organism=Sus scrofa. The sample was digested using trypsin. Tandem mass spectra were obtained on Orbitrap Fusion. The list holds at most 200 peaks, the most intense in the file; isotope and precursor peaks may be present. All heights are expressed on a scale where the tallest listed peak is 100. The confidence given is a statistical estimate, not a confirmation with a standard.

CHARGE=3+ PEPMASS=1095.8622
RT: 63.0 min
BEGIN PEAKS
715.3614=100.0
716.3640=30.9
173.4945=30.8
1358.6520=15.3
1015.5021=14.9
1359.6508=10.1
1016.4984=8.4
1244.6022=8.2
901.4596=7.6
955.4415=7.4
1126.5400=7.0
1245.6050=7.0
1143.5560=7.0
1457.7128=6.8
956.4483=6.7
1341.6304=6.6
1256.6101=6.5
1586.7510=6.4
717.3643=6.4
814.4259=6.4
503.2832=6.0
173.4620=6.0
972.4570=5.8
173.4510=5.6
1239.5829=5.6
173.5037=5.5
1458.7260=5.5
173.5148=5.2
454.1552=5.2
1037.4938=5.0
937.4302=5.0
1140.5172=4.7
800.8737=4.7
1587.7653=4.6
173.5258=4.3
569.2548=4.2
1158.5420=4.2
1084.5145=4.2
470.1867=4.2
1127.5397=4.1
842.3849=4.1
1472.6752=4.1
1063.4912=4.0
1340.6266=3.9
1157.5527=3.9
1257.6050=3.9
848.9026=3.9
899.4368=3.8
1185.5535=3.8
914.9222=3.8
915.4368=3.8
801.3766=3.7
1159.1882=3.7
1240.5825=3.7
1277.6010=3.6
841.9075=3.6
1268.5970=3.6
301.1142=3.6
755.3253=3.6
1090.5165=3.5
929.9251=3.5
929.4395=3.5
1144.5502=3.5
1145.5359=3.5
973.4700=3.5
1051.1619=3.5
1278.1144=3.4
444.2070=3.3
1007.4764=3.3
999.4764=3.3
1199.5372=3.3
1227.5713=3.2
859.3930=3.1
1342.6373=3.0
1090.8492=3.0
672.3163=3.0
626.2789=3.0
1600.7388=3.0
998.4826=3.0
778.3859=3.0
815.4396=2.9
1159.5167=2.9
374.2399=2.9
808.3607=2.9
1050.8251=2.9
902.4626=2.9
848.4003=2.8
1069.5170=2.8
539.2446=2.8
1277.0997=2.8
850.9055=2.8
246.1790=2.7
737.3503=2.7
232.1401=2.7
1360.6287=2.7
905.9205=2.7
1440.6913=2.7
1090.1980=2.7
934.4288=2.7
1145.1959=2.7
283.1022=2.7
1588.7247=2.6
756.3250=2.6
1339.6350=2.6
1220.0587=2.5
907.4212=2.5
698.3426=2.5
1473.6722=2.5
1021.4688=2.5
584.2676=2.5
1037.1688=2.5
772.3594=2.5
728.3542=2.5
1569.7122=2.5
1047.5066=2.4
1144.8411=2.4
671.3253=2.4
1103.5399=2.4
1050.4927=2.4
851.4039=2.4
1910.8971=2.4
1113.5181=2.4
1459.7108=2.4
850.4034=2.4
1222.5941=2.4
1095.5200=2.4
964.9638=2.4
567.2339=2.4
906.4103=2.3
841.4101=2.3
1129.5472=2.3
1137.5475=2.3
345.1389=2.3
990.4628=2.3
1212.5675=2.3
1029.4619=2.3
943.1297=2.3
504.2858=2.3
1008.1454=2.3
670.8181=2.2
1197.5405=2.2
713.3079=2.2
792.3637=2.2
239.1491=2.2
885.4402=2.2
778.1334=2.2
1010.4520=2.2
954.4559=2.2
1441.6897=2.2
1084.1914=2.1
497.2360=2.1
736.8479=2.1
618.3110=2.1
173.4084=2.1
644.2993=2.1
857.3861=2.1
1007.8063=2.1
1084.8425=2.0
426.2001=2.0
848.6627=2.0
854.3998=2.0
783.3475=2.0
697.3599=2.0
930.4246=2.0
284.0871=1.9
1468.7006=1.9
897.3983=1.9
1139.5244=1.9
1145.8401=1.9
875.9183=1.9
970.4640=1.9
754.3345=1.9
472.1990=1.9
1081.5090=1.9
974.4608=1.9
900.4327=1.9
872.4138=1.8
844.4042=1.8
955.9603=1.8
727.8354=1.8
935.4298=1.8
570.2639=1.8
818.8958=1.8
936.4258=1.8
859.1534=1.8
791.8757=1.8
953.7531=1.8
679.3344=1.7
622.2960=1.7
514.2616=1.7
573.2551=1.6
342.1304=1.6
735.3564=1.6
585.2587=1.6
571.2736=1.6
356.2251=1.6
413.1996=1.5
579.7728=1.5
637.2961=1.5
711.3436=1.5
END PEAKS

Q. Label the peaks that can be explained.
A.
- 246.1790: y2 +VK
- 374.2399: y3 +Q
- 503.2832: y4 +E
- 618.3110: y5 +D
- 715.3614: y6 +P
- 814.4259: y7 +V
- 901.4596: y8 +S
- 1015.5021: y9 +N
- 1143.5560: y10 +Q
- 1244.6022: y11 +T
- 1358.6520: y12 +N
- 1457.7128: y13 +V
- 1586.7510: y14 +E
- 964.9638: y17 2+ +DQV
- 514.2616: b4
- 772.3594: b6 +EE
- 859.3930: b7 +S
- 972.4570: b8 +L
- 1029.4619: b9 +G
- 1157.5527: b10 +Q
- 1256.6101: b11 +V
- 679.3344: b12 2+ +T
- 1472.6752: b13 +D
- 736.8479: b13 2+
- 1600.7388: b14 +Q
- 800.8737: b14 2+
- 850.4034: b15 2+ +V
- 914.9222: b16 2+ +E
- 1021.4688: b18 2+ +VN
- 356.2251: y3-H2O
- 697.3599: y6-H2O
- 698.3426: y6-NH3
- 998.4826: y9-NH3
- 1126.5400: y10-NH3
- 1227.5713: y11-NH3
- 1341.6304: y12-NH3
- 671.3253: y12-NH3 2+
- 1440.6913: y13-NH3
- 1569.7122: y14-NH3
- 239.1491: b2-H2O
- 497.2360: b4-NH3
- 626.2789: b5-NH3
- 754.3345: b6-H2O
- 755.3253: b6-NH3
- 954.4559: b8-H2O
- 955.4415: b8-NH3
- 1139.5244: b10-H2O
- 1140.5172: b10-NH3
- 1239.5829: b11-NH3
- 1339.6350: b12-H2O
- 1340.6266: b12-NH3
- 670.8181: b12-NH3 2+
- 727.8354: b13-H2O 2+
- 791.8757: b14-H2O 2+
- 792.3637: b14-NH3 2+
- 841.4101: b15-H2O 2+
- 841.9075: b15-NH3 2+
- 905.9205: b16-H2O 2+
- 906.4103: b16-NH3 2+
- 1910.8971: b17-NH3
- 955.9603: b17-NH3 2+
- 1063.4912: b19-NH3 2+
- 1277.0997: b23-H2O 2+
- 1129.5472: a10
- 1090.1980: precursor-NH3 3+
- 342.1304: internal-PDE
- 345.1389: internal-TDQ
- 444.2070: internal-QVTD
- 470.1867: internal-PDEQ
- 472.1990: internal-DQVE
- 569.2548: internal-PDEQV
- 504.2858: y4 isotope
- 716.3640: y6 isotope
- 717.3643: y6 2nd isotope
- 737.3503: b13 2+ isotope
- 756.3250: b6-NH3 isotope
- 801.3766: b14 2+ isotope
- 850.9055: b15 2+ isotope
- 851.4039: b15 2+ 2nd isotope
- 902.4626: y8 isotope
- 956.4483: b8-NH3 isotope
- 1016.4984: y9 isotope
- 1127.5397: y10-NH3 isotope
- 1144.5502: y10 isotope
- 1240.5825: b11-NH3 isotope
- 1245.6050: y11 isotope
- 1257.6050: b11 isotope
- 1277.6010: b23-H2O 2+ isotope
- 1342.6373: y12-NH3 isotope
- 1359.6508: y12 isotope
- 1441.6897: y13-NH3 isotope
- 1458.7260: y13 isotope
- 1473.6722: b13 isotope
- 1587.7653: y14 isotope

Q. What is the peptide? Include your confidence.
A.
* QKQEEESLGQVTDQVEVNTQNSVPDEQVK | firm, 99%